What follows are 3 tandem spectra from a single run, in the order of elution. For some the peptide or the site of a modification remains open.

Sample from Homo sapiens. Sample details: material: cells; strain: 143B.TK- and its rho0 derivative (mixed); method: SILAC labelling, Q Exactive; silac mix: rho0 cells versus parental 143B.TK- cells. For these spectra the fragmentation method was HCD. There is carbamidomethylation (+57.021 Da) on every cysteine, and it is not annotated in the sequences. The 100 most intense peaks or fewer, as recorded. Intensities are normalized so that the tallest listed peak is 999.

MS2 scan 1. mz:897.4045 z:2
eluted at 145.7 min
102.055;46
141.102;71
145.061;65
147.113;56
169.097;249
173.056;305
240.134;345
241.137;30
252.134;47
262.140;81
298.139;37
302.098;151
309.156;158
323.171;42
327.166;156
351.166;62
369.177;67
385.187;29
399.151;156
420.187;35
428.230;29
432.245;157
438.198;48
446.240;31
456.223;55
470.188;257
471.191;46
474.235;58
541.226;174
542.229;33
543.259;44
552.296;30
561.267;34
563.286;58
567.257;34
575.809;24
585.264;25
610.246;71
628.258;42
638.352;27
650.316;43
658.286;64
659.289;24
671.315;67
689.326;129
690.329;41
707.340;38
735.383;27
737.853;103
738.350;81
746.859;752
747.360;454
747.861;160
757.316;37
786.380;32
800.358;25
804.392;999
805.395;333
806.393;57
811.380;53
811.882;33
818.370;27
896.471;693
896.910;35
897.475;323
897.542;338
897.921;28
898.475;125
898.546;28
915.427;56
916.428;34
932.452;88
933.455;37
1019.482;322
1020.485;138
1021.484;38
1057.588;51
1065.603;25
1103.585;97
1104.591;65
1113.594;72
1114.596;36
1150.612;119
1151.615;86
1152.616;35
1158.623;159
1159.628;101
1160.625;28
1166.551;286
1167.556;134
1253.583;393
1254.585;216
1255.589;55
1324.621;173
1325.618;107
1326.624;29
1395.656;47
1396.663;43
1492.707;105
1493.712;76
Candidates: {"(carb)-EEPAASFSQPGSMGLDK": "99%"}
Annotated peaks: Imm-E (102.055) | int PA-CO (141.102) | a_1 (145.061) | y_1 (147.113) | int PA (169.097) | b_1 (173.056) | int PAA (240.134) | int PAA 13C (241.137) | y_2 (262.140) | int EPA (298.139) | b_2 (302.098) | int PAAS (327.166) | int EPAA (369.177) | b_3 (399.151) | y_4 (432.245) | b_4 (470.188) | b_4 13C (471.191) | int PAASF (474.235) | b_5 (541.226) | b_5 13C (542.229) | int PGSMGL (543.259) | int PAASFS (561.267) | y_5 (563.286) | b_6-H2O (610.246) | b_6 (628.258) | y_6 (650.316) | y_7-H2O (689.326) | y_7-H2O 13C (690.329) | y_7 (707.340) | y_15-H2O++ (737.853) | y_15-H2O++ 13C (738.350) | y_15++ (746.859) | y_15++ 13C (747.360) | y_15++ 13C2 (747.861) | b_7-H2O (757.316) | y_8-H2O (786.380) | y_8 (804.392) | y_8 13C (805.395) | y_8 13C2 (806.393) | y_16++ (811.380) | y_16++ 13C (811.882) | y_9-NH3 (915.427) | y_9-NH3 13C (916.428) | y_9 (932.452) | y_9 13C (933.455) | y_10 (1019.482) | y_10 13C (1020.485) | y_10 13C2 (1021.484) | y_11 (1166.551) | y_11 13C (1167.556) | y_12 (1253.583) | y_12 13C (1254.585) | y_12 13C2 (1255.589) | y_13 (1324.621) | y_13 13C (1325.618) | y_13 13C2 (1326.624) | y_14 (1395.656) | y_14 13C (1396.663) | y_15 (1492.707) | y_15 13C (1493.712)

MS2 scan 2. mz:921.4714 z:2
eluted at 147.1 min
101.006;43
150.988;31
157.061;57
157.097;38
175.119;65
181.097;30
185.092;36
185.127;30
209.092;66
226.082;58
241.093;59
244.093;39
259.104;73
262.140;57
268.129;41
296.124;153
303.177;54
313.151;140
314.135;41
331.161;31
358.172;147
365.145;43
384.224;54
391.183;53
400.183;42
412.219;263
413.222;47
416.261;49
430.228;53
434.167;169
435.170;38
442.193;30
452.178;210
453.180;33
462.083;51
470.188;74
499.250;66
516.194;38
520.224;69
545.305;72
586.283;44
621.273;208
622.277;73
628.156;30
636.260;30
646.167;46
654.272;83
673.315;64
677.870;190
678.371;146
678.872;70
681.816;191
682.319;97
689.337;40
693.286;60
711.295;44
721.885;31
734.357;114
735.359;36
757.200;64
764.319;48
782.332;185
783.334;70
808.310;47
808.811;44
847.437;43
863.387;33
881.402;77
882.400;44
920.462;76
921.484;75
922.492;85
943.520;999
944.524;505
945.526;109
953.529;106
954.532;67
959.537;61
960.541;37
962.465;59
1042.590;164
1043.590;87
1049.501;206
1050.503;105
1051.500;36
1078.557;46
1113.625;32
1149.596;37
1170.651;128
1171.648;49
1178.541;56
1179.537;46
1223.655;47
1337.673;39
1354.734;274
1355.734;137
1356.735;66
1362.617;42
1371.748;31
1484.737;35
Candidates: {"QPSSSPSGAVPTSLELQR selected as M+1": "80%", "Q(deam)PSSSPSGAVPTSLELQR": "10%"}
Annotated peaks (first sequence): int PS-CO (157.097) | y_1 (175.119) | int PS (185.092) | b_2-NH3 (209.092) | b_3-NH3 (296.124) | y_2 (303.177) | b_3 (313.151) | b_4 (400.183) | int PSGAV (412.219) | int PSGAV 13C (413.222) | y_3 (416.261) | b_5-NH3 (470.188) | y_4 (545.305) | b_7-NH3 (654.272) | y_13++ (677.870) | y_13++ 13C (678.371) | y_13++ 13C2 (678.872) | b_8-NH3 (711.295) | b_9-NH3 (782.332) | b_9-NH3 13C (783.334) | b_10-NH3 (881.402) | b_10-NH3 13C (882.400) | y_8 (943.520) | y_8 13C (944.524) | y_8 13C2 (945.526) | y_9 (1042.590) | y_9 13C (1043.590) | y_10 (1113.625) | y_11 (1170.651) | y_11 13C (1171.648) | y_13 (1354.734) | y_13 13C (1355.734) | y_13 13C2 (1356.735)

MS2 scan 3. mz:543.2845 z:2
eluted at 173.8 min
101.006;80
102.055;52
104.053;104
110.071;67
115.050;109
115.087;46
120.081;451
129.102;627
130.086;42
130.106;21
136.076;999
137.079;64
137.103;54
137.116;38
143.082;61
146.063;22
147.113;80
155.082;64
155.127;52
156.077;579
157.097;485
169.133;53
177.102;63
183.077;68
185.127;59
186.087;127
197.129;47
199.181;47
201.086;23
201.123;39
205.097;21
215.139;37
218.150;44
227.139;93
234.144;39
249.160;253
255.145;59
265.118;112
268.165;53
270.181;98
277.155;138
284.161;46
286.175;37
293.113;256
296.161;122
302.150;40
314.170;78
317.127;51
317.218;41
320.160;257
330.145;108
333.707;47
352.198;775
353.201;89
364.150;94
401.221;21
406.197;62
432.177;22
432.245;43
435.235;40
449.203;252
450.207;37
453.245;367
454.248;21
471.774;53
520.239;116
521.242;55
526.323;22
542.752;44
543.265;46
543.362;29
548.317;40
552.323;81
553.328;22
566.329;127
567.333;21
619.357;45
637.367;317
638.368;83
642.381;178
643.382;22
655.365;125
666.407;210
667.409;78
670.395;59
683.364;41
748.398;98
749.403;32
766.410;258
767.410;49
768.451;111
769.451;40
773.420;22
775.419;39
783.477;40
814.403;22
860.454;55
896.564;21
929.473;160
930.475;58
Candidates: {"(carb)-LYEALTPVH": "99%"}
Annotated peaks: Imm-E (102.055) | Imm-H (110.071) | a_1 (129.102) | a_1 13C (130.106) | Imm-Y (136.076) | Imm-Y 13C (137.079) | y_1 (156.077) | b_1 (157.097) | int PV-CO (169.133) | int EA-H2O (183.077) | int AL (185.127) | int PV (197.129) | int EA (201.086) | int LT (215.139) | y_2 (255.145) | int YE-CO (265.118) | int ALT-H2O (268.165) | int ALT (286.175) | int YE (293.113) | int EAL-H2O (296.161) | b_2-H2O (302.150) | int EAL (314.170) | b_2 (320.160) | y_3 (352.198) | y_3 13C (353.201) | int YEA (364.150) | y_4-H2O (435.235) | b_3 (449.203) | b_3 13C (450.207) | y_4 (453.245) | y_4 13C (454.248) | b_4 (520.239) | b_4 13C (521.242) | y_5-H2O (548.317) | y_5 (566.329) | y_5 13C (567.333) | y_6-H2O (619.357) | y_6 (637.367) | y_6 13C (638.368) | y_7-H2O (748.398) | y_7-H2O 13C (749.403) | y_7 (766.410) | y_7 13C (767.410) | y_8 (929.473) | y_8 13C (930.475)